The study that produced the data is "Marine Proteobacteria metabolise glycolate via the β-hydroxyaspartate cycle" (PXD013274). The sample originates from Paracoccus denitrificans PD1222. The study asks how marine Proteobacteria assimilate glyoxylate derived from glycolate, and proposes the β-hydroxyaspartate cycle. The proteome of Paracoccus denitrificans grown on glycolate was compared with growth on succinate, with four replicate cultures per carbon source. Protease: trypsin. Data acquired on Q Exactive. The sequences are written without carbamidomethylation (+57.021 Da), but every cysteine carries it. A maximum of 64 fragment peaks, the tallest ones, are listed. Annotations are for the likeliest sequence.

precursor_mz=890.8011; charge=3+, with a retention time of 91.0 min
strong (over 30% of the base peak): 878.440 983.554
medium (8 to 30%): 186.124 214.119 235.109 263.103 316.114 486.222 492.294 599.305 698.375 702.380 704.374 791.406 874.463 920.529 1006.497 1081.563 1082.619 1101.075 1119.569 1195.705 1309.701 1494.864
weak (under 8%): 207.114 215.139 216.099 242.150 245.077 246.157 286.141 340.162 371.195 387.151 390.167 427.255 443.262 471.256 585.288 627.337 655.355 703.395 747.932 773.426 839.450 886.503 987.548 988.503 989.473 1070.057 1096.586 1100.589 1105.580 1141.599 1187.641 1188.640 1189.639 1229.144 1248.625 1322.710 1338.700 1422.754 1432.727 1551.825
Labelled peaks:
* 878.44 = y8
* 186.12 = a2
* 704.37 = y6
* 791.41 = y7
* 214.12 = b2
* 1006.50 = y9
* 1119.57 = y10
* 492.29 = y4
* 920.53 = b9
* 1309.70 = b12
* 1551.83 = b14
* 471.26 = b5
* 1229.14 = y22(2+)
* 387.15 = int SSPD
* 443.26 = a5
* 390.17 = int PYE
* 340.16 = b4-18
* 989.47 = y9-17
* 246.16 = y2
* 655.36 = b12(2+)
* 1248.63 = y11
Putative IDs:
1. NVSGIPRPVPYELELQSSPDFVAR: 99%
Modified residues: none
Chemical formula: C120H188N32O37
Monoisotopic mass: 2669.3813 Da
Error: +0.1 ppm
Share of listed intensity explained: 39%
Bond coverage: 12 of 23
Precursor neutral mass: 2669.381 Da
Residues the ladder does not order: N1-V2, S3-I5, P6-V9, P10-E12, P19-D20, F21-V22, A23-R24
Another precursor seems to contribute: VAAEDVLVPGEDVVIVR (2+, m/z 890.50): b3 242.15, b4 371.20, b5 486.22, b6 585.29, b7 698.38, y8 886.50, y9 983.55, y10 1082.62, y11 1195.71